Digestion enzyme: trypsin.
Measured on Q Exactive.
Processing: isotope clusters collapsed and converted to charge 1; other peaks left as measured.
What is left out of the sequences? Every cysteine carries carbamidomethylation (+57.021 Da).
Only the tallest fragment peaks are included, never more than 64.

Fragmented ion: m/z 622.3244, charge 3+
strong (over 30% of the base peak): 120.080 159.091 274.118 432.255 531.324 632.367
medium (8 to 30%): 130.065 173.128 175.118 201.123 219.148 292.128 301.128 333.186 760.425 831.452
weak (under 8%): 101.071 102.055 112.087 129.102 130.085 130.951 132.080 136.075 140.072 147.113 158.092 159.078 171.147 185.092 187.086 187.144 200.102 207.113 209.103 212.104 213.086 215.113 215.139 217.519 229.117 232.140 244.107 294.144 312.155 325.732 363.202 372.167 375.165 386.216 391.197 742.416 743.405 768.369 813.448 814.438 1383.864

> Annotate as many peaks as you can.
175.118 y(1) | 232.140 y(2) | 333.186 y(3) | 432.255 y(4) | 531.324 y(5) | 632.367 y(6) | 760.425 y(7) | 292.128 b(3) | 391.197 b(4) | 158.092 y(1)-NH3 | 215.113 y(2)-NH3 | 742.416 y(7)-H2O | 743.405 y(7)-NH3 | 813.448 y(8)-H2O | 814.438 y(8)-NH3 | 274.118 b(3)-H2O | 363.202 a(4) | 173.128 internal TV-CO | 187.144 internal TL-CO | 200.102 internal AQ | 201.123 internal TV | 215.139 internal TL | 229.117 internal VE | 244.107 internal GW | 301.128 internal GGW | 372.167 internal GGWA | 101.071 Q immonium | 102.055 E immonium | 112.087 R-NH3 immonium | 120.080 F immonium | 159.091 W immonium

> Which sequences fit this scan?
#1 GSFVETLGGWAQTVVTGR: 99%

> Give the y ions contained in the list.
y1, y2, y3, y4, y5, y6 and y7.

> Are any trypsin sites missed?
None present.